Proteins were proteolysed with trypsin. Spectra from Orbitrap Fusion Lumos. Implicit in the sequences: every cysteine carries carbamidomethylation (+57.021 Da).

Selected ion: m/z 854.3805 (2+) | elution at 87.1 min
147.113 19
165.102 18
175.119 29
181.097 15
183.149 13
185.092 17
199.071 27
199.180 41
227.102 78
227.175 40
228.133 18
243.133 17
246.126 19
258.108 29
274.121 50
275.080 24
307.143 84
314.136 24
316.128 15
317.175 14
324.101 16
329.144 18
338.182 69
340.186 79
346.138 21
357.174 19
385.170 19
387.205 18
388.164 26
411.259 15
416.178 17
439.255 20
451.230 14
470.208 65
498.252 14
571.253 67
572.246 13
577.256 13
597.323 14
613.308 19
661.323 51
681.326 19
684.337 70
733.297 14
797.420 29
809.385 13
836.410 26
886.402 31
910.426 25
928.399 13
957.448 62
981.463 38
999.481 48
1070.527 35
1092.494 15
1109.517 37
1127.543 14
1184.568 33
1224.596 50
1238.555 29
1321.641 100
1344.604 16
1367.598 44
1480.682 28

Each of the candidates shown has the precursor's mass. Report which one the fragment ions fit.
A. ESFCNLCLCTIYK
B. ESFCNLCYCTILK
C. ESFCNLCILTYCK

The answer is C. In terms of matched b and y ions, the counts are 7 for A, 6 for B and 11 for C.

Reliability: confident, 99%
Ion assignments: {"147.11": "y1", "307.14": "y2", "470.21": "y3", "571.25": "y4", "684.34": "y5", "797.42": "y6", "957.45": "y7", "1070.53": "y8", "1184.57": "y9", "1344.60": "y10", "1238.56": "b10", "199.07": "b2-H2O", "346.14": "b3-H2O", "733.30": "b6-H2O", "387.21": "internal LCI", "388.16": "internal CNL"}